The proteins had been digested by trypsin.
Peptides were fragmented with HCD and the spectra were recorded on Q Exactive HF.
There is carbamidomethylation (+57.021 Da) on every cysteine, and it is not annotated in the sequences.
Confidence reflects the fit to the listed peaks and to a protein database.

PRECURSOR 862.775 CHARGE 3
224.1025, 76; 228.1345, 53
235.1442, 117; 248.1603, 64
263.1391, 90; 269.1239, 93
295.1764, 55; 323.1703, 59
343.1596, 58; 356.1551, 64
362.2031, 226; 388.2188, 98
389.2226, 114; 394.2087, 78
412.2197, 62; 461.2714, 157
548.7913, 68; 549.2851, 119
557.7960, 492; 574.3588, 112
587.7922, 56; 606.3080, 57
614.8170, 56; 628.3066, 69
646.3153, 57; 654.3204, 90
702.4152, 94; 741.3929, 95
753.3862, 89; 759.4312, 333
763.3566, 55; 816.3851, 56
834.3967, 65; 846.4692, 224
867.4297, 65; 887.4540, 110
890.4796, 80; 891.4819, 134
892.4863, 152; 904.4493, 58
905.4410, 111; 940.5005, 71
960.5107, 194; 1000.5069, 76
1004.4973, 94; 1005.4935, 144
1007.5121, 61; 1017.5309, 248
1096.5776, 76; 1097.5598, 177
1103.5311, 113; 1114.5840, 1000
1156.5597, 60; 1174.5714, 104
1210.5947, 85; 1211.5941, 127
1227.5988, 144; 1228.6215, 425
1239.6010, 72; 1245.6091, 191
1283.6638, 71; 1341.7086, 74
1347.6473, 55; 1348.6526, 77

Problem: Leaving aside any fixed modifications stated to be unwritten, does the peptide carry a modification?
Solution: No modifications to list.

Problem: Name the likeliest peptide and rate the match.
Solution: GPSVASFIQTDAAINPGNSGGALVNTK
Est. probability: 0.99

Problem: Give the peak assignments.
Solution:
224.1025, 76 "b3-H2O"; 228.1345, 53 "IN internal"
235.1442, 117 "?"; 248.1603, 64 "y2"
263.1391, 90 "?"; 269.1239, 93 "NPG internal"
295.1764, 55 "?"; 323.1703, 59 "b4-H2O"
343.1596, 58 "?"; 356.1551, 64 "PGNS internal"
362.2031, 226 "y3"; 388.2188, 98 "?"
389.2226, 114 "?"; 394.2087, 78 "b5-H2O"
412.2197, 62 "b5"; 461.2714, 157 "y4"
548.7913, 68 "y12-H2O 2+"; 549.2851, 119 "y12-NH3 2+"
557.7960, 492 "y12 2+"; 574.3588, 112 "y5"
587.7922, 56 "?"; 606.3080, 57 "y13-NH3 2+"
614.8170, 56 "y13 2+"; 628.3066, 69 "b7-H2O"
646.3153, 57 "b7"; 654.3204, 90 "?"
702.4152, 94 "y7"; 741.3929, 95 "b8-H2O"
753.3862, 89 "?"; 759.4312, 333 "y8"
763.3566, 55 "?"; 816.3851, 56 "?"
834.3967, 65 "?"; 846.4692, 224 "y9"
867.4297, 65 "?"; 887.4540, 110 "b9"
890.4796, 80 "?"; 891.4819, 134 "?"
892.4863, 152 "?"; 904.4493, 58 "?"
905.4410, 111 "?"; 940.5005, 71 "?"
960.5107, 194 "y10"; 1000.5069, 76 "y11-NH3"
1004.4973, 94 "?"; 1005.4935, 144 "?"
1007.5121, 61 "?"; 1017.5309, 248 "y11"
1096.5776, 76 "y12-H2O"; 1097.5598, 177 "y12-NH3"
1103.5311, 113 "b11"; 1114.5840, 1000 "y12"
1156.5597, 60 "b12-H2O"; 1174.5714, 104 "b12"
1210.5947, 85 "?"; 1211.5941, 127 "y13-NH3"
1227.5988, 144 "b13-H2O"; 1228.6215, 425 "y13"
1239.6010, 72 "?"; 1245.6091, 191 "b13"
1283.6638, 71 "?"; 1341.7086, 74 "y14"
1347.6473, 55 "?"; 1348.6526, 77 "?"

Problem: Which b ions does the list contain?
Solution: b5, b7, b9, b11, b12 and b13.